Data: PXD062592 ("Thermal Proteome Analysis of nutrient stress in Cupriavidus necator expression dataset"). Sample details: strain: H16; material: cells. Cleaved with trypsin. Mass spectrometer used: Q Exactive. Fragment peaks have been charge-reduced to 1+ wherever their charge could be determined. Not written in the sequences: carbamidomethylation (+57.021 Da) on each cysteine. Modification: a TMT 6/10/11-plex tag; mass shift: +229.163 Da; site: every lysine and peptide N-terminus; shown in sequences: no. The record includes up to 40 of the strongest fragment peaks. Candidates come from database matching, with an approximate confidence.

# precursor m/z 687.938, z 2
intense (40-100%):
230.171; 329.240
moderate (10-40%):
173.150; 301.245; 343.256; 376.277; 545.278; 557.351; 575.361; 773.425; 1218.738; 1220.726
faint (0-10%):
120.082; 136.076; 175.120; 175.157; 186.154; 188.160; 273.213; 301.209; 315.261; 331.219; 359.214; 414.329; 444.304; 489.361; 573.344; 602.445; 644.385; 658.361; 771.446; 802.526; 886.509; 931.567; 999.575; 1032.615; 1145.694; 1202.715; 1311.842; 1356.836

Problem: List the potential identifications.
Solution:
- LTEAEILK, probability 0.90

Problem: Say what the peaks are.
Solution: 230.171 is cleaved tag, 376.277 is y(1), 773.425 is b(5), 343.256 is b(1), 1032.615 is y(7), 315.261 is a(1), 886.509 is b(6), 489.361 is y(2), 573.344 is b(3), 444.304 is b(2), 602.445 is y(3), 644.385 is b(4), 802.526 is y(5), 931.567 is y(6)

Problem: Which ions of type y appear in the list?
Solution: y1, y2, y3, y5, y6 and y7.

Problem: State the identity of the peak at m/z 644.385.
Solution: m/z 644.385 is identified as b(4), representing the first 4 residues (LTEA), charge 1+.

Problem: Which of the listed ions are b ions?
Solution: b1, b2, b3, b4, b5 and b6.